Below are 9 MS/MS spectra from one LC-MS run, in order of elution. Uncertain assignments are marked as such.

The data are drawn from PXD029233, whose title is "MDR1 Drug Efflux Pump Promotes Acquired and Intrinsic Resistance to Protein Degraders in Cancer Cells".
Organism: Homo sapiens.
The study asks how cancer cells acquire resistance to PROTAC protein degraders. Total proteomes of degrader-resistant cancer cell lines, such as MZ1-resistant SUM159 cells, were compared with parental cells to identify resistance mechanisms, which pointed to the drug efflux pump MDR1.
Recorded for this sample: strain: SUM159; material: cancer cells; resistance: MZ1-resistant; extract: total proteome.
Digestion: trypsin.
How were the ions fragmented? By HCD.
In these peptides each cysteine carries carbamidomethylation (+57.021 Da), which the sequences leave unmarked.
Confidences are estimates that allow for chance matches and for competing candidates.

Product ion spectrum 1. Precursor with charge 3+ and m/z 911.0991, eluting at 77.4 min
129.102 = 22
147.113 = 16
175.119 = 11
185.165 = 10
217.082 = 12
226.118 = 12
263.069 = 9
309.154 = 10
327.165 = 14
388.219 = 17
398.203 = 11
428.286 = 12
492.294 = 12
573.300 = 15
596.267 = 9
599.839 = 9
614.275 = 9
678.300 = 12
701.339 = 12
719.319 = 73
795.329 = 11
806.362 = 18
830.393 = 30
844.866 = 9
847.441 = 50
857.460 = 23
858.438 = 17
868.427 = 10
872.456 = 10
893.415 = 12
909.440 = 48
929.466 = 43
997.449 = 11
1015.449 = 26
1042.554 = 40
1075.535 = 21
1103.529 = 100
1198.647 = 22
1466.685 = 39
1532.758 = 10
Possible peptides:
  EHYLSGAQEPDSM(ox)AGVIVEQGQGPSK with an M+1 precursor | 0.90
Monoisotopic mass: 2729.2603 Da | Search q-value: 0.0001
Peak assignments:
  147.113 y1
  388.219 y4
  573.300 y6
  929.466 y9
  1042.554 y10
  1198.647 y12
  1015.449 b9
  795.329 b15(2+)
  844.866 b16(2+)
  129.102 y1-18

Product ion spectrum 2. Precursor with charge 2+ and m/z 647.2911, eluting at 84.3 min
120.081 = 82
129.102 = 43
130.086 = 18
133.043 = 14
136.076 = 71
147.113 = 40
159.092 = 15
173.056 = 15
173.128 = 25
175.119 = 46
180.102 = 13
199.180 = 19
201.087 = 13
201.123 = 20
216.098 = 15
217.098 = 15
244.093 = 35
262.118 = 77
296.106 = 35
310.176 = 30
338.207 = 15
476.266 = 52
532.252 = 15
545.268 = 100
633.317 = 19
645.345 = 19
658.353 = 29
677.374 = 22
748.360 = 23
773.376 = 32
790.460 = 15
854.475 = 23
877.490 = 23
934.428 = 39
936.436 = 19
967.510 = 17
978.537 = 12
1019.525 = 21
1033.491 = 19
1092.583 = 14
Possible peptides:
  (carb)-AENYDIPSADR | 0.80
Peak assignments:
  175.119 y1
  545.268 y5
  658.353 y6
  773.376 y7
  936.436 y8
  244.093 b2
  216.098 a2
  136.076 immonium Y

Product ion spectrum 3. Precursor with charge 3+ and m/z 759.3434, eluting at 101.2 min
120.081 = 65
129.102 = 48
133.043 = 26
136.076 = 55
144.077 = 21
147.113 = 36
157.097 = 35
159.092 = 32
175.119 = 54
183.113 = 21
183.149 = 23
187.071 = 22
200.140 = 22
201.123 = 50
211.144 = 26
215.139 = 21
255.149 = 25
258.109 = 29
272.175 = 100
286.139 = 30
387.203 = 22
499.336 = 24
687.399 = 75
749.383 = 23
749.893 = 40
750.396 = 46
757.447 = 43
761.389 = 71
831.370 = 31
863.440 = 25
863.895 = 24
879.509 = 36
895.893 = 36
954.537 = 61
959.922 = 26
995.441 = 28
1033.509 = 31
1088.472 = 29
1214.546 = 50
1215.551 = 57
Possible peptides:
  VGEAQETTEEFNREM(ox)FWR with an M+1 precursor | 0.85
Monoisotopic mass: 2274.0011 Da | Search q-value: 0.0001
Peak assignments:
  175.119 y1
  831.370 y12(2+)
  895.893 y13(2+)
  959.922 y14(2+)
  995.441 y15(2+)
  1088.472 y17(2+)
  157.097 b2
  286.139 b3
  863.895 y13-64(2+)
  129.102 a2
  258.109 int(GEA)
  120.081 immonium F
  159.092 immonium W

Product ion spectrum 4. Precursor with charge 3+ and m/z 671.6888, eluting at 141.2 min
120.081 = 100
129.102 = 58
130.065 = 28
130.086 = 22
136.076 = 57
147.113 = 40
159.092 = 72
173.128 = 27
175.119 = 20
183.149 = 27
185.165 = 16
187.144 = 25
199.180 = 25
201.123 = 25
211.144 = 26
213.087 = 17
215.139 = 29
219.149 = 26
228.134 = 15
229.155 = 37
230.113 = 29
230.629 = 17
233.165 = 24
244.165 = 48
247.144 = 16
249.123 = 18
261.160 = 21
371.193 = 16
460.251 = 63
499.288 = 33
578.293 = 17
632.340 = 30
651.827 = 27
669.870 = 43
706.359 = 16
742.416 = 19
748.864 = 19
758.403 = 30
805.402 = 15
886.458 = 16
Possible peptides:
  PLLTGLM(ox)WAQQGTTPGTPK | 0.90
Monoisotopic mass: 2012.0401 Da | Precursor mass error: +2.2 ppm | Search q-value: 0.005
Peak assignments:
  147.113 y1
  244.165 y2
  499.288 y5
  758.403 y8
  886.458 y9
  211.144 b2
  742.416 b7
  129.102 y1-18
  130.086 y1-17
  371.193 y8-17(2+)
  183.149 a2
  159.092 immonium W

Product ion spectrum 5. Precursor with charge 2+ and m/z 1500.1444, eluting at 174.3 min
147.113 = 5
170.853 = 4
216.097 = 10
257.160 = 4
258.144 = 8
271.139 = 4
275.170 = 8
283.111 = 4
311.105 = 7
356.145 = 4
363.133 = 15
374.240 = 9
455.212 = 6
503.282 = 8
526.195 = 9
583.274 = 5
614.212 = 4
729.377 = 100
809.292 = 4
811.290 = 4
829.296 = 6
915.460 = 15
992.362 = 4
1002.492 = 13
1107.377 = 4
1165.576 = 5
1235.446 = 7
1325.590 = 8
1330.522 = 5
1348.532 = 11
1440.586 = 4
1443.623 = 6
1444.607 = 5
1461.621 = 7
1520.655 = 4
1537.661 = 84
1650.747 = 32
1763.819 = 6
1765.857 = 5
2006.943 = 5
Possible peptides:
  SQM(ox)YSTDYDQILPDCYSWPEEVQK with an M+1 precursor | 0.99
Monoisotopic mass: 2997.2685 Da | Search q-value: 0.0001
Peak assignments:
  147.113 y1
  275.170 y2
  374.240 y3
  503.282 y4
  729.377 y6
  915.460 y7
  1002.492 y8
  1325.590 y10
  1440.586 y11
  1537.661 y12
  1650.747 y13
  1763.819 y14
  2006.943 y16
  216.097 b2
  363.133 b3
  526.195 b4
  829.296 b7
  992.362 b8
  1107.377 b9
  1235.446 b10
  1348.532 b11
  1461.621 b12
  257.160 y2-18
  258.144 y2-17
  1520.655 y12-17
  811.290 b7-18
  1330.522 b11-18
  1443.623 b12-18
  1444.607 b12-17
  283.111 int(M(ox)Y-28)
  311.105 int(M(ox)Y)
  356.145 int(PEE)
  455.212 int(PEEV)
  583.274 int(PEEVQ)
  809.292 int(PDCYSW)

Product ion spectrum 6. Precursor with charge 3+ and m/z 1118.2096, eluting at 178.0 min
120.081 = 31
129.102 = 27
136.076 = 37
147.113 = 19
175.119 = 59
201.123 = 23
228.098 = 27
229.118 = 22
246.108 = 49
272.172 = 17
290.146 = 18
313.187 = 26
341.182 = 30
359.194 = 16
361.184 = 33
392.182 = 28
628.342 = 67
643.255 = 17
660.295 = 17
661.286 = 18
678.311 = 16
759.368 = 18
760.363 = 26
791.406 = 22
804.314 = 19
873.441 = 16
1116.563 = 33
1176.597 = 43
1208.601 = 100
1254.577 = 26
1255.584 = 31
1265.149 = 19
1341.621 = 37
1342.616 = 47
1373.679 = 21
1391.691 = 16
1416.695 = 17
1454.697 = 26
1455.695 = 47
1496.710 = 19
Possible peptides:
  SGTICSSELPGAFEAAGFHLNEHLYNM(ox)IIR with an M+2 precursor | 0.55
Peak assignments:
  175.119 y1
  1208.601 y21(2+)
  1265.149 y22(2+)
  1416.695 y25(2+)
  1496.710 y26(2+)
  246.108 b3
  359.194 b4
  1176.597 y21-64(2+)
  228.098 b3-18
  341.182 b4-18
  804.314 b8-18
  1254.577 b24-18(2+)
  120.081 immonium F
  136.076 immonium Y

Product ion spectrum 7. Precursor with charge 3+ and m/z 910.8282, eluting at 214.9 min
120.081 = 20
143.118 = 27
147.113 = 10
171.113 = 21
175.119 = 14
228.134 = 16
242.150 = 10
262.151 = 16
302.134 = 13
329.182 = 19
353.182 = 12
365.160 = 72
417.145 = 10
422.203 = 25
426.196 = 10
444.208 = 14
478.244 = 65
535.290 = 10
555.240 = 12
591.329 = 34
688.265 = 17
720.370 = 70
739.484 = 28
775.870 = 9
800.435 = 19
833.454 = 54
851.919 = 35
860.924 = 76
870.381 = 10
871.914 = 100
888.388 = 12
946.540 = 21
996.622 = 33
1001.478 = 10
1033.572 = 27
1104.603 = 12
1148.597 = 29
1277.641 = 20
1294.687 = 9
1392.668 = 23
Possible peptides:
  VM(ox)AQALGIPATECEFVGSLPVIVVGR with an M+1 precursor | 0.55
Peak assignments:
  175.119 y1
  739.484 y7
  996.622 y10
  800.435 b8
  120.081 immonium F

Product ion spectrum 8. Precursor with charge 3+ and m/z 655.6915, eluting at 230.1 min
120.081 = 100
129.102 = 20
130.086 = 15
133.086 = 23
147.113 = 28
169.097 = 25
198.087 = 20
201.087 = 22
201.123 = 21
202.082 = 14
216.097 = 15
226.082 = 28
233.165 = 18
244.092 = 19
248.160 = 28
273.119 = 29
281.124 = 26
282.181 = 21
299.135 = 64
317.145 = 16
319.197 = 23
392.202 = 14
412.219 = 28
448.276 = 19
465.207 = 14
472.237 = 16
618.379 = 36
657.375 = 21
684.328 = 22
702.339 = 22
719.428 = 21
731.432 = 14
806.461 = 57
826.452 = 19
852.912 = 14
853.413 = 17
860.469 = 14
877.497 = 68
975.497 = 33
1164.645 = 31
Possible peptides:
  (carb)-ATTLSNAVSSLASTGLSLTK | 0.85
Monoisotopic mass: 1964.0426 Da | Precursor mass error: +5.1 ppm | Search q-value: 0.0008
Peak assignments:
  147.113 y1
  248.160 y2
  448.276 y4
  618.379 y6
  719.428 y7
  806.461 y8
  877.497 y9
  1164.645 y12
  216.097 b2
  317.145 b3
  702.339 b7
  129.102 y1-18
  130.086 y1-17
  860.469 y9-17
  198.087 b2-18
  299.135 b3-18
  412.219 b4-18
  684.328 b7-18
  201.123 int(LS)
  202.082 int(SN)
  273.119 int(SNA)

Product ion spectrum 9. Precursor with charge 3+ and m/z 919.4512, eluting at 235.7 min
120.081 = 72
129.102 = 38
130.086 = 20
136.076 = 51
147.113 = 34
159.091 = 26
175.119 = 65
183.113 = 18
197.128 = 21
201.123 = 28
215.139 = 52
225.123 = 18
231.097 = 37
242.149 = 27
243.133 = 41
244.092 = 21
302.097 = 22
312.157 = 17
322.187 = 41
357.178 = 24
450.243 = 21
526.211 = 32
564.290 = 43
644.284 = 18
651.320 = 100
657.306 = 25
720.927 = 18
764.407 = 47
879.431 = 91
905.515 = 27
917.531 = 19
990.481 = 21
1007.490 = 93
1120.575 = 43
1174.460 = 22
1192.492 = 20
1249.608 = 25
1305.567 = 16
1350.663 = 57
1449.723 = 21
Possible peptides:
  ELADDITAM(ox)DTLVTELQDLSNQFR with an M+2 precursor | 0.99
Monoisotopic mass: 2753.3066 Da | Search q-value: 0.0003
Peak assignments:
  175.119 y1
  322.187 y2
  450.243 y3
  564.290 y4
  651.320 y5
  764.407 y6
  879.431 y7
  1007.490 y8
  1120.575 y9
  1249.608 y10
  1350.663 y11
  1449.723 y12
  243.133 b2
  657.306 b6
  1192.492 b11
  1305.567 b12
  990.481 y8-17
  225.123 b2-18
  526.211 b5-18
  215.139 a2
  183.113 int(VT-18)
  201.123 int(VT)
  231.097 int(TE)
  242.149 int(LQ)
  244.092 int(QD)
  302.097 int(ADD)
  357.178 int(LQD)
  120.081 immonium F